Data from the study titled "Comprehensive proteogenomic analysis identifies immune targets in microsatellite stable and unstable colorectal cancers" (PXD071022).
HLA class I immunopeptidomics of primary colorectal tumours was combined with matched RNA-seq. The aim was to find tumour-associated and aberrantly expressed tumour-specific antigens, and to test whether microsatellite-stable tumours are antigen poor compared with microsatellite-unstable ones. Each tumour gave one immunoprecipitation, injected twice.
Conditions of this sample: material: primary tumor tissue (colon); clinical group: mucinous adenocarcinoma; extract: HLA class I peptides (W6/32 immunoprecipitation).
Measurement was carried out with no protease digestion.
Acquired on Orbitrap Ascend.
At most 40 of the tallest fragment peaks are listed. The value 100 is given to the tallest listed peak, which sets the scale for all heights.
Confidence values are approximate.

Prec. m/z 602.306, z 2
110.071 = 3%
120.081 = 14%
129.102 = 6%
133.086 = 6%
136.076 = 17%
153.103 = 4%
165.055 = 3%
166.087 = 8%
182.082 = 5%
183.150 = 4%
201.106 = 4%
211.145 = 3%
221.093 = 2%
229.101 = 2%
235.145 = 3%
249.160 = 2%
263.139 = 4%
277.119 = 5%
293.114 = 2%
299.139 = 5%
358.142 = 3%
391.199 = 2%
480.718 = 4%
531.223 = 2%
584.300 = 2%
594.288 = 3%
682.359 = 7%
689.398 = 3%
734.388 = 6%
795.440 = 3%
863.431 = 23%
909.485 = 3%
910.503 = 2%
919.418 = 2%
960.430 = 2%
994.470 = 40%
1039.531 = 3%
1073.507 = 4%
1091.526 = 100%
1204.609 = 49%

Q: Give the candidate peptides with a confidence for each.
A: KYQYVLNEF
Confidence: 99%
Could also be: none

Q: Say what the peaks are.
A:
Y immonium 136.076
F immonium 120.081
y1 166.087
b5 682.359
y2-H2O 277.119
b6 795.440
b7 909.485

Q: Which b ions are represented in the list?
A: b5, b6 and b7.

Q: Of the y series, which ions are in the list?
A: y1.